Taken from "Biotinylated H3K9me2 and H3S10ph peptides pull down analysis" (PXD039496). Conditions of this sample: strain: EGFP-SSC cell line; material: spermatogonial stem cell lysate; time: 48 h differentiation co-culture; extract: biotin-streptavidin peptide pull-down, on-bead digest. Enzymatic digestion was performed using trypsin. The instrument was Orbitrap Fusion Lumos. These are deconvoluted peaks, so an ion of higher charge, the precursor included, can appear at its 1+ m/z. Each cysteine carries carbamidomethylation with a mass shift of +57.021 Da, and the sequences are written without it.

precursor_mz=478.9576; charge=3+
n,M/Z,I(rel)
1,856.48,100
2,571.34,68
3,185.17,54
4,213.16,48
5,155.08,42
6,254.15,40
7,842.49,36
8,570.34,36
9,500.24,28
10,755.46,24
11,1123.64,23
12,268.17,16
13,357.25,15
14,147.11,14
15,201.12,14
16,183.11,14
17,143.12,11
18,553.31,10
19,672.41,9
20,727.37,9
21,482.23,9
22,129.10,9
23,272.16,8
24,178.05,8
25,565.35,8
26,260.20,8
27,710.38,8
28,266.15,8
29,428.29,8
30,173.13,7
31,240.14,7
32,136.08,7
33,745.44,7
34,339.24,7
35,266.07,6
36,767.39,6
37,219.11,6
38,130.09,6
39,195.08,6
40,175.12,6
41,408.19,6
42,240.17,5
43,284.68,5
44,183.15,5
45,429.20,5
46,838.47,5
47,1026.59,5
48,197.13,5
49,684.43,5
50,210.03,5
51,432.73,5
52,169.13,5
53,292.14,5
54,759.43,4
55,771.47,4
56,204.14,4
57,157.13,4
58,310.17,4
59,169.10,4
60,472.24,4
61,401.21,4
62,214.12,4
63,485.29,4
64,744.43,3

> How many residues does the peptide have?
Number of residues: 14.

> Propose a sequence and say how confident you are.
VLVPGIPGHHAPIK - 99%

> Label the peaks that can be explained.
129.10 -> y1-H2O+; 130.09 -> y1-NH3+; 147.11 -> y1+; 185.17 -> a2+; 213.16 -> b2+; 254.15 -> int VPG; 260.20 -> y2+; 268.17 -> int PGI; 292.14 -> int PGH; 339.24 -> y3-H2O+; 357.25 -> y3+; 428.29 -> y4+; 429.20 -> int PGHH; 485.29 -> y9++; 500.24 -> int PGHHA; 565.35 -> y5+; 759.43 -> y7+; 856.48 -> y8+; 1026.59 -> y10+; 1123.64 -> y11+

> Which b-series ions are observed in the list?
b2.

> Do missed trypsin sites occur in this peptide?
The peptide contains none.

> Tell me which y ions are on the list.
y1, y2, y3, y4, y5, y7, y8, y9, y10 and y11.